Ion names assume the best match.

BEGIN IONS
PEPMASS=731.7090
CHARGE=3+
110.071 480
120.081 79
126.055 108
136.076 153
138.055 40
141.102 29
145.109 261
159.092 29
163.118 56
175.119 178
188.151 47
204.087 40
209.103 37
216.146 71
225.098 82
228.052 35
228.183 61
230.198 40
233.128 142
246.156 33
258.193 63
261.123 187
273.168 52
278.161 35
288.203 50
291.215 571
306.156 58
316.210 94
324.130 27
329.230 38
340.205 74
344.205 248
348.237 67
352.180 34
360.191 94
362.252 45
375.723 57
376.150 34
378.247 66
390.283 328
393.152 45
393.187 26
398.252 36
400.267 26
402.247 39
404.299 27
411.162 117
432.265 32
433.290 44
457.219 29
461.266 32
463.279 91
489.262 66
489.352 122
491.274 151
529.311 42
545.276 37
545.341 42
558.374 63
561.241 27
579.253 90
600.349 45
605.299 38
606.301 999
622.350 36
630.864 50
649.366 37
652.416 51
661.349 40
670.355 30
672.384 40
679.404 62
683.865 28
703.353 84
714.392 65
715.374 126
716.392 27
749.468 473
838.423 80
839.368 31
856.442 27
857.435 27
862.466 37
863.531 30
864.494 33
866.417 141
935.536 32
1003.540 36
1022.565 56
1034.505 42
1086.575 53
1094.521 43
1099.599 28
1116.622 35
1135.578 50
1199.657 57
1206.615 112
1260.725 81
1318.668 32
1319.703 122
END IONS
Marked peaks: y_1 (291.215), y_2 (390.283), y_3 (489.352), y_4 (652.416), y_5 (749.468), y_6 (864.494), y_7 (935.536), y_8 (1022.565), b_1 (216.146), b_2 (273.168), b_3 (344.205), b_4 (491.274), b_5 (606.301), b_6 (703.353), b_7 (866.417), b_9 (1034.505), a_1 (188.151), a_3 (316.210), a_4 (463.279), a_7 (838.423), int AH (209.103), int HS (225.098), int PY-CO (233.128), int PY (261.123), int PAH (306.156), int PYV (360.191), int DPY (376.150), int PAHS (393.187), int HSAD (411.162), int PAHSAD (579.253), H immonium (110.071), F immonium (120.081), Y immonium (136.076), tag ion (145.109)
Call: [iTRAQ4plex]-AGAFDPYPAHSADPYVVK[iTRAQ4plex] (almost certain)
PTMs: an iTRAQ 4-plex tag on the N-terminus and an iTRAQ 4-plex tag on K18 | Elemental formula: C97[13C]6H149N23[15N]2O28 | Precursor mass error: -4.3 ppm | Matched intensity: 64% | Organism: Mus musculus | Residues the ladder does not order: P8-A9

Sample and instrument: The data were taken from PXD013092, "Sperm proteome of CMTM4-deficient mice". The sample comes from Mus musculus. Sample details: material: sperm; itraq mix: Cmtm4 knockout and wild type. Proteins were subjected to digestion with trypsin. For these measurements the instrument was Q Exactive.